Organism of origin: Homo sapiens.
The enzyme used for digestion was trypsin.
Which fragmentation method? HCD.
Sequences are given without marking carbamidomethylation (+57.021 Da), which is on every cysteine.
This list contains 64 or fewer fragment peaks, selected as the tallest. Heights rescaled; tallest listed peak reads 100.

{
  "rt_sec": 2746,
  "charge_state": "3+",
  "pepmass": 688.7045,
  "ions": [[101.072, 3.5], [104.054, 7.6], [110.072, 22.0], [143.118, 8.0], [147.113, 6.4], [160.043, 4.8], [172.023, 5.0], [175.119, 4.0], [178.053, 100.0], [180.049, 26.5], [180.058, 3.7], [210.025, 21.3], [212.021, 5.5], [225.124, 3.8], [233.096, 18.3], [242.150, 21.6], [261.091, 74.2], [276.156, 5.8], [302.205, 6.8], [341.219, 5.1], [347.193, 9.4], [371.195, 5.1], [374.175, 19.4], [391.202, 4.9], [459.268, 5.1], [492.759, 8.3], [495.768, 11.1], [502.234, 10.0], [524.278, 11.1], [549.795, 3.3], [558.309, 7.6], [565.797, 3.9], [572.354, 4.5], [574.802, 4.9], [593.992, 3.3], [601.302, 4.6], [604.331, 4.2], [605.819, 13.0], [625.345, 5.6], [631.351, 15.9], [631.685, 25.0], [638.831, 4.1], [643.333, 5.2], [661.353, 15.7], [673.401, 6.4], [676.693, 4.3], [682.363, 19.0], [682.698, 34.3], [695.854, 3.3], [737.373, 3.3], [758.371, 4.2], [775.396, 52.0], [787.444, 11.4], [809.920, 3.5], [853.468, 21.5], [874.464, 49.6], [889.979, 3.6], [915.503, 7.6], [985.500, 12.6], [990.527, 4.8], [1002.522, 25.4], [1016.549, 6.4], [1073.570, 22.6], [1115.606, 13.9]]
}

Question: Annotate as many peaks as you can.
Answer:
  147.113 y1
  276.156 y2
  347.193 y3
  604.331 y6
  661.353 y7
  775.396 y8
  874.464 y9
  1002.522 y10
  1115.606 y11
  558.309 y11^2+
  809.920 b15^2+
  758.371 y8-17
  985.500 y10-17
  492.759 y10-18^2+
  549.795 y11-17^2+
  682.698 prec-18^3+
  341.219 internal-IQV
  371.195 internal-EIQ
  374.175 internal-LME
  502.234 internal-MEIQ
  101.072 immonium Q
  104.054 immonium M
  110.072 immonium H

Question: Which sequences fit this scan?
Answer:
#1 (pyro)-QKKAHLMEIQVNGGTVAEK [0.99]

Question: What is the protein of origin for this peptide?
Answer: Large ribosomal subunit protein uL3 (RPL3, P39023), residues 175 to 193.

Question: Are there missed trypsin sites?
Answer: Yes: after K2 and K3 (2 in all).